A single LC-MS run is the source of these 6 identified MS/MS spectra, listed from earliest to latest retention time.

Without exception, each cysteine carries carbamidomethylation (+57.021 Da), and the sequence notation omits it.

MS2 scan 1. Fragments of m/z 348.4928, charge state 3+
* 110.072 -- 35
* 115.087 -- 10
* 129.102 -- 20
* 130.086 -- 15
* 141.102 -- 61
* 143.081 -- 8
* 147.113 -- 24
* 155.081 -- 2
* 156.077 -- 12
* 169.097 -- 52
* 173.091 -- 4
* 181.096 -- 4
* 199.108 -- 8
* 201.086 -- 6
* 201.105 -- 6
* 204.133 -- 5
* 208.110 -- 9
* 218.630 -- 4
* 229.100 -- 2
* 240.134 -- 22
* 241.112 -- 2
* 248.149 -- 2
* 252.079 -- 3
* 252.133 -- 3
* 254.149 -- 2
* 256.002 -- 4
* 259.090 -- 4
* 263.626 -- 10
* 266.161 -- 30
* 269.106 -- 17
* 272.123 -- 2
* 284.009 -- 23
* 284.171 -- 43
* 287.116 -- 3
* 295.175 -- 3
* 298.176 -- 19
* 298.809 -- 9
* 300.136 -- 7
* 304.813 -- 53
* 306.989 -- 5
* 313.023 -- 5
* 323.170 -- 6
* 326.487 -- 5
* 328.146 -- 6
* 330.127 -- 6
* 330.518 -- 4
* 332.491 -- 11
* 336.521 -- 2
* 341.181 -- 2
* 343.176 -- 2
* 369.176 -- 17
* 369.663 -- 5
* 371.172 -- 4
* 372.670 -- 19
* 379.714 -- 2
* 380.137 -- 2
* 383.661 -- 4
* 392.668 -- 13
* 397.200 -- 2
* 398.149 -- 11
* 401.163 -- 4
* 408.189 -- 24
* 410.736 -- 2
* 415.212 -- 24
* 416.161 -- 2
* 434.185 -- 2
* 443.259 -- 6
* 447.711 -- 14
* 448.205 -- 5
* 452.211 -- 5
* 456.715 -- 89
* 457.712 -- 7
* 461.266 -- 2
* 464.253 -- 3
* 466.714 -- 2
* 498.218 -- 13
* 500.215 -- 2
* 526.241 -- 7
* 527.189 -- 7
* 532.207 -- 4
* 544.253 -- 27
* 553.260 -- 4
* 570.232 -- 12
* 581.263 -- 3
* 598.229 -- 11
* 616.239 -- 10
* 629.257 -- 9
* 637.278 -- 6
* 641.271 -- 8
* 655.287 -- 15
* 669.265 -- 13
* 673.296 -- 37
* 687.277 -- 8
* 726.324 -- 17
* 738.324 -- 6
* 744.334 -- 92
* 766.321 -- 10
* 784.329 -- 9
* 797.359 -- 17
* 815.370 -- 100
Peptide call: MPAAEEMHK
Est. probability: 0.99
Also possible: nothing close
Calculated monoisotopic mass: 1042.4576 Da
Matched intensity: 77%
Fragment matches: 815.370 is y7; 744.334 is y6; 456.715 is y8++; 141.102 is internal PA-CO; 304.813 is y8+++; 169.097 is internal PA; 284.171 is y2; 673.296 is y5; 110.072 is imm H; 266.161 is y2-H2O; 544.253 is y4; 415.212 is y3; 408.189 is y7++; 147.113 is y1; 240.134 is internal PAA; 129.102 is y1-H2O; 372.670 is y6++; 797.359 is y7-H2O; 269.106 is internal MH; 369.176 is internal PAAE; 726.324 is y6-H2O; 130.086 is y1-NH3; 655.287 is y5-H2O; 447.711 is y8-H2O++; 498.218 is internal PAAEE; 398.149 is internal EMH; 263.626 is y4-H2O++; 115.087 is internal AA-CO; 629.257 is b6; 208.110 is y3++; 143.081 is internal AA; 526.241 is y4-H2O; 527.189 is internal EEMH; 300.136 is b3; 330.127 is internal AEE; 201.086 is internal AE; 328.146 is y5-H2O++; 201.105 is a2; 448.205 is y8-NH3++; 173.091 is internal AE-CO; 401.163 is internal AAEE; 371.172 is b4; 259.090 is internal EE; 272.123 is internal AAE; 397.200 is y3-H2O; 380.137 is internal EMH-H2O; 241.112 is internal MH-CO; 229.100 is b2; 500.215 is b5

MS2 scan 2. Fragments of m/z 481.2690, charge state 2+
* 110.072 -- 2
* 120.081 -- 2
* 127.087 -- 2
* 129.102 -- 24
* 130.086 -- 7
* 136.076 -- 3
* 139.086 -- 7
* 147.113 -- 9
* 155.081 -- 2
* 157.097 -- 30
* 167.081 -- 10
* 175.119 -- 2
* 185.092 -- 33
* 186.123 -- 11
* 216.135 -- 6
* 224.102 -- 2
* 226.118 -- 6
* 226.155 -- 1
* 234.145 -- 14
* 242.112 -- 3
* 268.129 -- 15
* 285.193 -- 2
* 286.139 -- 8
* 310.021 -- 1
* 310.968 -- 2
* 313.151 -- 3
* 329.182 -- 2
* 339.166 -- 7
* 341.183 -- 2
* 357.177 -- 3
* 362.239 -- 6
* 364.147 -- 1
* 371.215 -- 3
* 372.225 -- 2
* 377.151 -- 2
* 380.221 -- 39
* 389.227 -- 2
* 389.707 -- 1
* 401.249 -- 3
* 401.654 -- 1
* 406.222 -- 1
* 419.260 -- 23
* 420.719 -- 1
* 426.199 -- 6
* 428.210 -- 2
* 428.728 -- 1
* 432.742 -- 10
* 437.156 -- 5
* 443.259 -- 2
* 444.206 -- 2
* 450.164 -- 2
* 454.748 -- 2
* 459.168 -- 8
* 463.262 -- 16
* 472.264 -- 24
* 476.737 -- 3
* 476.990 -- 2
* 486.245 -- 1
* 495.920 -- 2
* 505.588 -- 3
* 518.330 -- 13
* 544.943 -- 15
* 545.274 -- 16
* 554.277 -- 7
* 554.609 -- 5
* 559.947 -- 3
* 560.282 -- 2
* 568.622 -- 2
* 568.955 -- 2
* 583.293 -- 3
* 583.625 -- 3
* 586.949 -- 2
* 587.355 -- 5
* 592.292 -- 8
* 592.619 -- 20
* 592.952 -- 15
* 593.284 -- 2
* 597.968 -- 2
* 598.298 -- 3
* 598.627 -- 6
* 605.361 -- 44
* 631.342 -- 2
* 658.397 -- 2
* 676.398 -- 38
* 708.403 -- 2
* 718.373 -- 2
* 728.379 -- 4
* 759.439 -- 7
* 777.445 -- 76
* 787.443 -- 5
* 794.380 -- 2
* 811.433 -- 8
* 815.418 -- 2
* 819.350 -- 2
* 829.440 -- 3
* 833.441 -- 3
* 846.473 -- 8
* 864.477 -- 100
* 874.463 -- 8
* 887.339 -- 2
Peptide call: PSTASVGKSK
Est. probability: 0.99
Also possible: nothing close
Calculated monoisotopic mass: 960.5240 Da
Matched intensity: 69%
Fragment matches: 864.477 is y9; 777.445 is y8; 605.361 is y6; 380.221 is y8-H2O++; 676.398 is y7; 185.092 is b2; 157.097 is a2; 472.264 is parent-H2O++; 129.102 is y1-H2O; 419.260 is y4; 268.129 is b3-H2O; 234.145 is y2; 518.330 is y5; 186.123 is internal GK; 167.081 is b2-H2O; 432.742 is y9++; 147.113 is y1; 286.139 is b3; 846.473 is y9-H2O; 130.086 is y1-NH3; 759.439 is y8-H2O; 339.166 is b4-H2O; 426.199 is b5-H2O; 216.135 is y2-H2O; 362.239 is y3; 587.355 is y6-H2O; 401.249 is y4-H2O; 357.177 is b4; 329.182 is a4; 372.225 is internal SVGK; 815.418 is b9; 389.227 is y8++; 444.206 is b5; 285.193 is internal VGK

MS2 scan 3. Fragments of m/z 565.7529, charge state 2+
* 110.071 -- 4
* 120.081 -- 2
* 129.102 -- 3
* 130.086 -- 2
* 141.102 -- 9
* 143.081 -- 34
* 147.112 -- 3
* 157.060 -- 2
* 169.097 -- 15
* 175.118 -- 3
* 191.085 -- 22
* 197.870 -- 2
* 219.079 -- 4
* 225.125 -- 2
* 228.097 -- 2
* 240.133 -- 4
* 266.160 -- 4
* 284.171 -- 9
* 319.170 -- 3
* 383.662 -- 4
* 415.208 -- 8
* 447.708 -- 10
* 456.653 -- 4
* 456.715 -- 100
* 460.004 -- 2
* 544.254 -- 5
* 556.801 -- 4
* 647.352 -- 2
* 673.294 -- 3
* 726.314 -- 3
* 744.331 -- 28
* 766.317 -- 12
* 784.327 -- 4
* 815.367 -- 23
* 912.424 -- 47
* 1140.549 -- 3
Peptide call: SMPAAEEMHK
Est. probability: 0.99
Also possible: nothing close
Calculated monoisotopic mass: 1129.4896 Da
Matched intensity: 87%
Fragment matches: 456.715 is y8++; 912.424 is y8; 143.081 is internal AA; 744.331 is y6; 815.367 is y7; 191.085 is a2; 169.097 is internal PA; 447.708 is y8-H2O++; 284.171 is y2; 141.102 is internal PA-CO; 415.208 is y3; 544.254 is y4; 219.079 is b2; 240.133 is internal PAA; 110.071 is imm H; 266.160 is y2-H2O; 726.314 is y6-H2O; 129.102 is y1-H2O; 673.294 is y5; 147.112 is y1; 130.086 is y1-NH3

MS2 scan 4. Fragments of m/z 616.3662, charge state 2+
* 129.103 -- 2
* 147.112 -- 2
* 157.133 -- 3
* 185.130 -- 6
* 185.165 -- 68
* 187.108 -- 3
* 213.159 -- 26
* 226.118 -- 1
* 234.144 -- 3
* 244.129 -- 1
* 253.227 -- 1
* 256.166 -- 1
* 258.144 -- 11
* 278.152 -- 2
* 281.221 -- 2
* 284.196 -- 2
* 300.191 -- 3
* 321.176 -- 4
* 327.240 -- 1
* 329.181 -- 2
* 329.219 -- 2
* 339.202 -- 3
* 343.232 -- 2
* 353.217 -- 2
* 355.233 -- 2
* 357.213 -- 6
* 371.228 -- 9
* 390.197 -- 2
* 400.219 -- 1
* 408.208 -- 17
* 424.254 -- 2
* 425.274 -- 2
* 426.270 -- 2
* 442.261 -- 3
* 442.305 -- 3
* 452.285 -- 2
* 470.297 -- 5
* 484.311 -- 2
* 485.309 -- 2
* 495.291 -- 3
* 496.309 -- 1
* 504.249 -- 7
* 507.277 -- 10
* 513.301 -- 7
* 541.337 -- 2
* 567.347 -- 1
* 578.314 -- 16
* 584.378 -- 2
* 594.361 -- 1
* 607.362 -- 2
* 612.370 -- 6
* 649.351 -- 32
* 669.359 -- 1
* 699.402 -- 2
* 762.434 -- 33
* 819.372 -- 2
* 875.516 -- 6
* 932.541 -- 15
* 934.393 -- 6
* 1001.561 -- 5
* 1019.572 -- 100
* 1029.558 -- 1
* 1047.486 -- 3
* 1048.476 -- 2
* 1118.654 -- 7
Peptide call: IVSGLLAAVSSSK
Est. probability: 0.99
Also possible: nothing close
Calculated monoisotopic mass: 1230.7184 Da
Matched intensity: 83%
Fragment matches: 1019.572 is y11; 185.165 is a2; 762.434 is y8; 649.351 is y7; 213.159 is b2; 408.208 is y4; 578.314 is y6; 932.541 is y10; 258.144 is internal SGL; 507.277 is y5; 371.228 is internal SGLL; 357.213 is b4; 185.130 is internal LA; 875.516 is y9; 470.297 is b5; 1001.561 is y11-H2O; 321.176 is y3; 157.133 is internal LA-CO; 234.144 is y2; 442.305 is a5; 300.191 is b3; 339.202 is b4-H2O; 187.108 is internal VS; 329.219 is a4; 147.112 is y1; 452.285 is b5-H2O; 129.103 is y1-H2O; 355.233 is internal GLLA; 607.362 is parent-H2O++; 390.197 is y4-H2O; 284.196 is internal GLL; 329.181 is internal AAVS; 226.118 is internal VSG-H2O; 244.129 is internal VSG; 256.166 is internal LAA

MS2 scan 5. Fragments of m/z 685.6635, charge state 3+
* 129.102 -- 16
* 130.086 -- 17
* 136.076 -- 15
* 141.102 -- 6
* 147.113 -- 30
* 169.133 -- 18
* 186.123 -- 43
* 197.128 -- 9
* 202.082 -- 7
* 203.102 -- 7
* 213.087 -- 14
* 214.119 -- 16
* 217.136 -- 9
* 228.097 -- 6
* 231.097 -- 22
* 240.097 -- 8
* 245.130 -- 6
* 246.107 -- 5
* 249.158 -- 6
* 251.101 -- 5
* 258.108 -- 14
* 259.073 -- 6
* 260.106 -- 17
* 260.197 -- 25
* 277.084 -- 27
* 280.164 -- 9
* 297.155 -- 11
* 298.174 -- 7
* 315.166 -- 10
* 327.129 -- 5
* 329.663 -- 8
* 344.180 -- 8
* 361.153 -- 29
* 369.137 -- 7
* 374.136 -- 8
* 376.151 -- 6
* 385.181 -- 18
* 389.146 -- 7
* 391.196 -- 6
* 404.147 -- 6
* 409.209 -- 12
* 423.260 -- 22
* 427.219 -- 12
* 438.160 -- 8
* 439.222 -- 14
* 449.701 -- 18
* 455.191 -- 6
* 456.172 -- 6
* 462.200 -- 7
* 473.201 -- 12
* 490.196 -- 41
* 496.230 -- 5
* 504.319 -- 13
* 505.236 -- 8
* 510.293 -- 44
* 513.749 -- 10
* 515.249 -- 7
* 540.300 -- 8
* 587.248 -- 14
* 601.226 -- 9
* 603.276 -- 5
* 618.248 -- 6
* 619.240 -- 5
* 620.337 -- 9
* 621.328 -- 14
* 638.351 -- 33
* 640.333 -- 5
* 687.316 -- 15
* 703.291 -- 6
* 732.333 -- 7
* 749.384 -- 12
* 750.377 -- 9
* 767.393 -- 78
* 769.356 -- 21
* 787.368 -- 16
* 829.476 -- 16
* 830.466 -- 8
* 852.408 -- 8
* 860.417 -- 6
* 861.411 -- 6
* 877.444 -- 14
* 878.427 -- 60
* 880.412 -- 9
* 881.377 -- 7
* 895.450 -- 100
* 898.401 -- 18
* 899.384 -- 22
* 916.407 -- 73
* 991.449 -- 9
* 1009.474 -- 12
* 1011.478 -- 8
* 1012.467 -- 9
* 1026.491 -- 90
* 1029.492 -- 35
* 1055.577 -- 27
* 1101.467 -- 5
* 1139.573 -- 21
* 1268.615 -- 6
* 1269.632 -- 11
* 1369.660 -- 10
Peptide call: NVM(ox)EPVTELMQEQSYLK
Est. probability: 0.99
Also possible: nothing close
Calculated monoisotopic mass: 2053.9700 Da
Matched intensity: 79%
Fragment matches: 895.450 is y7; 1026.491 is y8; 767.393 is y6; 916.407 is b8; 878.427 is y7-NH3; 510.293 is y4; 186.123 is a2; 490.196 is b4; 1029.492 is b9; 638.351 is y5; 147.113 is y1; 361.153 is b3; 277.084 is internal M(ox)E; 260.197 is y2; 423.260 is y3; 899.384 is b8-NH3; 231.097 is internal TE; 1139.573 is y9; 769.356 is b7-H2O; 898.401 is b8-H2O; 169.133 is internal PV-CO; 130.086 is y1-NH3; 260.106 is internal MQ; 787.368 is b7; 129.102 is y1-H2O; 214.119 is b2; 136.076 is imm Y; 439.222 is y7-H2O++; 877.444 is y7-H2O; 621.328 is y5-NH3; 213.087 is internal TE-H2O; 258.108 is internal QE; 587.248 is b5; 1009.474 is y8-NH3; 473.201 is internal QEQS; 749.384 is y6-H2O; 427.219 is internal EPVT; 297.155 is b3-CH4SO; 1369.660 is y11; 513.749 is y8++; 217.136 is internal LM-CO; 280.164 is internal PVT-H2O; 197.128 is internal PV; 1012.467 is b9-NH3; 620.337 is y5-H2O; 505.236 is y8-NH3++; 374.136 is internal M(ox)EP; 344.180 is internal TEL; 852.408 is b8-CH4SO; 1011.478 is b9-H2O; 240.097 is internal QE-H2O; 540.300 is internal PVTEL; 298.174 is internal PVT; 389.146 is internal MQE; 462.200 is a4; 203.102 is internal TE-CO; 259.073 is internal M(ox)E-H2O; 1268.615 is y10; 245.130 is internal LM; 376.151 is internal VM(ox)E; 251.101 is internal SY

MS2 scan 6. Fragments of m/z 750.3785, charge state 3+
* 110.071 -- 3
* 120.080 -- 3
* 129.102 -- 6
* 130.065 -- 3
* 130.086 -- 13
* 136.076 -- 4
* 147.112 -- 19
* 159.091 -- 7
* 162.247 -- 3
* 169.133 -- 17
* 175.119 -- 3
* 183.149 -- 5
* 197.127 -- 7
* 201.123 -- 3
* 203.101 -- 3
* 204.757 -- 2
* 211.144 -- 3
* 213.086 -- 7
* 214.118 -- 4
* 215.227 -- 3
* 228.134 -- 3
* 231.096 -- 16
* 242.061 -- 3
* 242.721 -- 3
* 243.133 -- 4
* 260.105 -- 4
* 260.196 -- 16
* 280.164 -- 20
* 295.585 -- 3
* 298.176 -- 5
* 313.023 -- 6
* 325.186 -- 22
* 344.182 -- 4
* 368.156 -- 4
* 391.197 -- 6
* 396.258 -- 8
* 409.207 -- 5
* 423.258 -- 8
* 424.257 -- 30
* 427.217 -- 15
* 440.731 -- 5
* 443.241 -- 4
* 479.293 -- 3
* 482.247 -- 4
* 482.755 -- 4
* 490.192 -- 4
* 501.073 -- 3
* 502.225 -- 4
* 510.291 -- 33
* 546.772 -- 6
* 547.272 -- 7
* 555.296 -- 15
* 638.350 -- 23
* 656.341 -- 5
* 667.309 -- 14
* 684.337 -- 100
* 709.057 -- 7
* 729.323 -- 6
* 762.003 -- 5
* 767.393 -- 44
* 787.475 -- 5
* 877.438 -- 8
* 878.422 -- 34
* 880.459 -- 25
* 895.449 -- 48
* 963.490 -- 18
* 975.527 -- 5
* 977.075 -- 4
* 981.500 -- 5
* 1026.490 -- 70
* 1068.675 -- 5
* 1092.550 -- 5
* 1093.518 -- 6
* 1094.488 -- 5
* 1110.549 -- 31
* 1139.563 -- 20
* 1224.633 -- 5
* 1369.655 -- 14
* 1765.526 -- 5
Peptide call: PLNVMEPVTELMQEQSYLK
Est. probability: 0.99
Also possible: nothing close
Calculated monoisotopic mass: 2248.1119 Da
Matched intensity: 83%
Fragment matches: 684.337 is b6; 1026.490 is y8; 895.449 is y7; 767.393 is y6; 878.422 is y7-NH3; 510.291 is y4; 1110.549 is b10; 424.257 is b4; 880.459 is b8; 638.350 is y5; 325.186 is b3; 1139.563 is y9; 280.164 is internal PVT-H2O; 147.112 is y1; 963.490 is b9-H2O; 169.133 is internal PV-CO; 231.096 is internal TE; 260.196 is y2; 555.296 is b5; 427.217 is internal EPVT; 667.309 is b6-NH3; 1369.655 is y11; 130.086 is y1-NH3; 877.438 is y7-H2O; 396.258 is a4; 423.258 is y3; 197.127 is internal PV; 213.086 is internal TE-H2O; 1093.518 is b10-NH3; 129.102 is y1-H2O; 981.500 is b9; 298.176 is internal PVT; 183.149 is a2; 656.341 is a6; 243.133 is internal EL; 136.076 is imm Y; 214.118 is internal NV; 344.182 is internal TEL; 260.105 is internal MQ; 228.134 is internal LN; 211.144 is b2; 203.101 is internal TE-CO; 201.123 is internal VT

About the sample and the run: Source species: Homo sapiens. Fragmentation | HCD.